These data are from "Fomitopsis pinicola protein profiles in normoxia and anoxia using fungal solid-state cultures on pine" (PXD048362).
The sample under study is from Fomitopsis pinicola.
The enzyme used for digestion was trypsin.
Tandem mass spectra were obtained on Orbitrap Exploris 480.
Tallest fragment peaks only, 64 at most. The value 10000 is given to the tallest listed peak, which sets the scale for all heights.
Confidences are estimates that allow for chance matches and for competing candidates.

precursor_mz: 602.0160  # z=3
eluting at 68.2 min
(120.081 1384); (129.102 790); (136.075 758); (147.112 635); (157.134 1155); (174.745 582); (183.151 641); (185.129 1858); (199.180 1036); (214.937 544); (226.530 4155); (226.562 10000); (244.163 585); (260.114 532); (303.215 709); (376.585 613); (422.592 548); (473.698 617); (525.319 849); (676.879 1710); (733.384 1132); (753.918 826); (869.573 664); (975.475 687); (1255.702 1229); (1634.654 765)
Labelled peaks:
b2 185.13
y12^2 676.88
y11 1255.70
a2 157.13
y6 733.38
y14^2 753.92
y2 303.22
Likeliest peptide: LALPGPPIAQLSVEDKR
Conf.: 0.90
Chemical formula: C81H138N22O24; Calculated monoisotopic mass: 1803.0254 Da; Precursor error: +0.4 ppm; Backbone bonds with an ion: 6 of 16; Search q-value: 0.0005; From protein: Glutamine synthetase (FOMPIDRAFT_1056087, S8DIF7)